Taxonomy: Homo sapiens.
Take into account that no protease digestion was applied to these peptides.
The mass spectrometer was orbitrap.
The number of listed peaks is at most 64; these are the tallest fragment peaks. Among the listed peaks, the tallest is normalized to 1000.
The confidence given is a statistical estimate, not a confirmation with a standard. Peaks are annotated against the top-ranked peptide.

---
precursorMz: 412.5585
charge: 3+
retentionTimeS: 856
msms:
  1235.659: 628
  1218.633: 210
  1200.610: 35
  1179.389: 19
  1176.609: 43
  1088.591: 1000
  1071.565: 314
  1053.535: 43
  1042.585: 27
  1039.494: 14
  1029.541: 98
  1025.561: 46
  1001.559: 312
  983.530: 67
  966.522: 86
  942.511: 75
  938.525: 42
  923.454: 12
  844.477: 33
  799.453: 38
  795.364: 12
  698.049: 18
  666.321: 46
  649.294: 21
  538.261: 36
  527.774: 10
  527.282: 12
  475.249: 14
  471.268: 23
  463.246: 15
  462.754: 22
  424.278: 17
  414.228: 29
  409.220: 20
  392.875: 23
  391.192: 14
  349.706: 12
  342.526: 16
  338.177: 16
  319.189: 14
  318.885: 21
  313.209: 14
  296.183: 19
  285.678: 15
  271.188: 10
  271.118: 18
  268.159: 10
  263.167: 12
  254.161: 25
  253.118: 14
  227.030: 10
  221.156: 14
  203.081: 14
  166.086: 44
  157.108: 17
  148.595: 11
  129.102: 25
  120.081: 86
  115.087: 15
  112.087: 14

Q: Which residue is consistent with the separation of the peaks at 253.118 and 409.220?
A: The two peaks differ by 156.102; this matches arginine (R), residue mass 156.101.

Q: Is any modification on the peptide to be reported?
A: None.

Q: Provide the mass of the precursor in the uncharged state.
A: 1234.654 Da = 3 × (m/z − 1.00728).

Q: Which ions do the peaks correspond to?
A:
ion	m/z
y1	166.086
y2	253.118
y3	409.220
y4	538.261
y5	666.321
y6	795.364
y7	923.454
b2	313.209
b2++	157.108
b3++	221.156
b4++	285.678
b5++	349.706
b6++	414.228
y5-NH3	649.294
b2-NH3	296.183
b2-NH3++	148.595
b3-NH3	424.278
b7-NH3	966.522
b8-NH3++	527.282
parent	1235.659
R-NH3 immonium	112.087
F immonium	120.081

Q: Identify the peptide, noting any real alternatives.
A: RRKEQERSF [0.99]

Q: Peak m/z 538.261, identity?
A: m/z 538.261, ion y4, the last 4 residues (ERSF), charge 1+.

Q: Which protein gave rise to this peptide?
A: Nuclear pore glycoprotein p62 (NUP62, P37198), residues 509 to 517.